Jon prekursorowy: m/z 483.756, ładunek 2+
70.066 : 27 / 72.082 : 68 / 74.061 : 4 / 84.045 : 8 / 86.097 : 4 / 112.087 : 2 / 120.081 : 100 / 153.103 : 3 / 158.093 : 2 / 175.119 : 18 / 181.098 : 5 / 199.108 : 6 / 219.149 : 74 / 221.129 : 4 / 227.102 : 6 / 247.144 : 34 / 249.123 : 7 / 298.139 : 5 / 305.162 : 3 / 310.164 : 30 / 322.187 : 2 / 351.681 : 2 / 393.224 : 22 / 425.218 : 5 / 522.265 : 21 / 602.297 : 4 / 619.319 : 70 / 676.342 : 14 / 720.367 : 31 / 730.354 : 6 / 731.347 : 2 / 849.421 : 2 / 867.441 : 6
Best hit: VFTPEAFR
ID confidence: very strong
Mods: none | Elemental formula: C46H67N11O12 | Monoisotopic mass: 965.4971 Da | Share of listed intensity explained: 95% | Protein match: Stress-induced protein sti1 (LMXM_08_1110, E9AMI1) | Taxon: Leishmania mexicana | Residues the ladder does not order: none
Peak assignments: 120.081 is imm. F | 219.149 is a_2 | 619.319 is y_5 | 72.082 is imm. V | 247.144 is b_2 | 720.367 is y_6 | 310.164 is y_5^2 | 70.066 is imm. P | 393.224 is y_3 | 522.265 is y_4 | 175.119 is y_1 | 84.045 is imm. E-H2O | 249.123 is internal FT | 867.441 is y_7 | 199.108 is internal TP | 227.102 is internal PE | 298.139 is internal PEA | 181.098 is internal TP-H2O | 425.218 is y_7-H2O^2 | 74.061 is imm. T | 602.297 is y_5-NH3 | 221.129 is internal FT-CO | 305.162 is y_2-NH3 | 158.093 is y_1-NH3 | 849.421 is y_7-H2O | 351.681 is y_6-H2O^2 | 322.187 is y_2 | 112.087 is imm. R-NH3

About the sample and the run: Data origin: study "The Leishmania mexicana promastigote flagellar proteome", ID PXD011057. Source organism: Leishmania mexicana MHOM/GT/2001/U1103. Sample conditions: run type: fraction series; time: promastigote stage; material: deflagellated cell bodies; extract: detergent-soluble (1% octylglucoside supernatant); fraction: gel slice 3. The peptides result from digestion with trypsin. The data come from Q Exactive.